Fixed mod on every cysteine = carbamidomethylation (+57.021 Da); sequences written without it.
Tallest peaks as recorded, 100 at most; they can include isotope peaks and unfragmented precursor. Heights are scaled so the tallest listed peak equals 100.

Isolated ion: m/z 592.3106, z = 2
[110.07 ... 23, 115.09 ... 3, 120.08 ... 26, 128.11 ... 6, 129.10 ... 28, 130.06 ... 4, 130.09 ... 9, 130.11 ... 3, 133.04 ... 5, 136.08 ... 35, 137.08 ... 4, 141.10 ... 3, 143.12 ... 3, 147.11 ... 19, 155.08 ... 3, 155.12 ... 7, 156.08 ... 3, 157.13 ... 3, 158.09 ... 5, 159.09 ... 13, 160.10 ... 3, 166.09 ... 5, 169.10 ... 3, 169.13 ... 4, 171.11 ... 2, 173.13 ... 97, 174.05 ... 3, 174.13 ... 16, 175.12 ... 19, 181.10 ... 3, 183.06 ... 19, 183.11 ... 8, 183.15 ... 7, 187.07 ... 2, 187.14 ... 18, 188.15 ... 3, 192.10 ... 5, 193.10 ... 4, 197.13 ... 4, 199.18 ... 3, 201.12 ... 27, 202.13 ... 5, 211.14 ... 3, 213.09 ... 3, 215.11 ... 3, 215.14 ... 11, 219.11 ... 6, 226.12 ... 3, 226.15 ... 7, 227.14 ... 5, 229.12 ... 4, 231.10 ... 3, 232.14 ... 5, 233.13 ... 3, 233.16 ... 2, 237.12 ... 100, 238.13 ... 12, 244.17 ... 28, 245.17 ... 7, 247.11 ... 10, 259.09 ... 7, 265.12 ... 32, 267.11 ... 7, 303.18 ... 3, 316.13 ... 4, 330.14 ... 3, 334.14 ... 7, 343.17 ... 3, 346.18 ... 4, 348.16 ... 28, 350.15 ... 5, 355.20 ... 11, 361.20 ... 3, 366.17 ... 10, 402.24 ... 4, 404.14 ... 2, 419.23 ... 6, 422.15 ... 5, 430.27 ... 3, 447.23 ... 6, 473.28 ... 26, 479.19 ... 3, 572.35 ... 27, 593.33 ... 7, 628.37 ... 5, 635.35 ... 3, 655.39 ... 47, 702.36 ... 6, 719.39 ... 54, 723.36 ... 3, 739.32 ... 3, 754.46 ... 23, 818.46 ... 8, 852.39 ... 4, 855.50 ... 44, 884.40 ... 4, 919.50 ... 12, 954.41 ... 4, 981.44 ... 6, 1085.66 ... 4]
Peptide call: TYTVM[+15.9949]VLGAGR
Probability correct: 0.99
Elemental formula: C51H86N14O16S; Error: -0.0 ppm; Matched intensity: 47%; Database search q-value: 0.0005; Order not shown by the fragments: T1-Y2, L7-G8
Fragment ions: 136.08 immonium Y; 137.08 immonium Y 13C; 158.09 y(1)-NH3; 175.12 y(1); 215.11 y(2)-NH3; 232.14 y(2); 237.12 a(2); 238.13 a(2) 13C; 247.11 b(2)-H2O; 265.12 b(2); 303.18 y(3); 343.17 y(4)-NH3; 346.18 internal-VM[+15.9949]V; 348.16 b(3)-H2O; 366.17 b(3); 447.23 b(4)-H2O; 473.28 y(5); 572.35 y(6); 655.39 y(7)-CH4SO; 702.36 y(7)-NH3; 719.39 y(7); 754.46 y(8)-CH4SO; 818.46 y(8); 855.50 y(9)-CH4SO; 919.50 y(9)

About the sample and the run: Species listed for the study: Spodoptera frugiperda and Trichoplusia ni. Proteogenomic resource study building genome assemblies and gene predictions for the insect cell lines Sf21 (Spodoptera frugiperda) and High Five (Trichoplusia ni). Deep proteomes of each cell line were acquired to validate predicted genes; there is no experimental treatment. Sample conditions: strain: Sf21; material: cells; extract: tryptic peptides, high pH reversed-phase prefractionated; method: MaxQuant Andromeda peak list, HCD FTMS. The peptides come from proteins digested with trypsin. Note that fragments of known charge are reported as if singly charged.